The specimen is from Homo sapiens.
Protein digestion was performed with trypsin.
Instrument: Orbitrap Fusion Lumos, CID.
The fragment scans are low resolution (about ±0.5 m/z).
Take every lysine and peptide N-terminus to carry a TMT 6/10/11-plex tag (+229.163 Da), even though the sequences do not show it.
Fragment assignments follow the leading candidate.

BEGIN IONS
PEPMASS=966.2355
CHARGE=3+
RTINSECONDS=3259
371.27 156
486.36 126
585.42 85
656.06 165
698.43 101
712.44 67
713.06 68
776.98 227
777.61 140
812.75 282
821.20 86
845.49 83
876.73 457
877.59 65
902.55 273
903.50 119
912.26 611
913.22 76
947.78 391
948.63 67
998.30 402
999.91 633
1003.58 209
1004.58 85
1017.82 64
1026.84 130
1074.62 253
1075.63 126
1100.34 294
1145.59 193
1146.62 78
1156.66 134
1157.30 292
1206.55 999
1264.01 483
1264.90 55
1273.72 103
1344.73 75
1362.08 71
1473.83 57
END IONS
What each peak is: b22++ = 1206.55, b16++ = 912.26, b23++ = 1264.01, b15++ = 876.73, b18++ = 998.30, b17++ = 947.78, b20++ = 1100.34, b14++ = 812.75, y8+ = 902.55, y10+ = 1074.62, b13++ = 776.98, y9+ = 1003.58, y11+ = 1145.59, b11++ = 656.06, y3+ = 371.27, b21++ = 1156.66, b19++ = 1026.84, y4+ = 486.36, y10+ M+1 = 1075.63, y8+ M+1 = 903.50, y12+ = 1273.72, y6+ = 698.43, y9+ M+1 = 1004.58, y5+ = 585.42, y7+ = 845.49, y11+ M+1 = 1146.62, y13+ = 1344.73, b25++ = 1362.08, b19-H2O++ = 1017.82, y14+ = 1473.83
Call: GLLRATTAALLLEAQAATGFLVDPVR
Probability: 99%
Formula: C128[13C]4H223N34[15N]O37
Mass error: +3.4 ppm
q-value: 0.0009
Species: Homo sapiens